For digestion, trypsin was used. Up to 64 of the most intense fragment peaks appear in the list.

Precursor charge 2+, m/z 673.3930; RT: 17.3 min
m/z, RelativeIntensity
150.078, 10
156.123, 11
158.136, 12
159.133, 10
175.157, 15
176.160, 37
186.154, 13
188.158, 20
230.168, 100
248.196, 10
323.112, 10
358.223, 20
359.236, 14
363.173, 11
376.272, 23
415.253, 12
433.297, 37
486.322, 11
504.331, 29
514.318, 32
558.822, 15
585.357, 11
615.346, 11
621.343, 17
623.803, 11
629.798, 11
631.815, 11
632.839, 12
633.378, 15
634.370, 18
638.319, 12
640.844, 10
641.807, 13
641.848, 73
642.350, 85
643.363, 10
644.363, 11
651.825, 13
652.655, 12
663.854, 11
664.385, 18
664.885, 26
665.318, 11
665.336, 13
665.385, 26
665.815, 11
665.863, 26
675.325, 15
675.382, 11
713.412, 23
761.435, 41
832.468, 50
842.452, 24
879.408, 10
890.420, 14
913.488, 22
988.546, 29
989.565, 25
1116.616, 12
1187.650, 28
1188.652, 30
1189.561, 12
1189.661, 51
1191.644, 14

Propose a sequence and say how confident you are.
[TMT6plex]-QGVAQEAGK[TMT6plex] (confidence 99%)

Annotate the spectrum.
230.168 is tag ion, 358.223 is b1, 376.272 is y1, 415.253 is b2, 433.297 is y2, 486.322 is a3, 504.331 is y3, 514.318 is b3, 585.357 is b4, 633.378 is y4, 664.385 is parent-18^2, 664.885 is parent-17^2, 665.385 is parent-17^2 isotope, 713.412 is b5, 761.435 is y5, 832.468 is y6, 842.452 is b6, 913.488 is b7, 988.546 is y8

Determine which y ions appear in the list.
y1, y2, y3, y4, y5, y6 and y8.

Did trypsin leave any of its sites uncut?
Count: 0.

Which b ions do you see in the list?
b1, b2, b3, b4, b5, b6 and b7.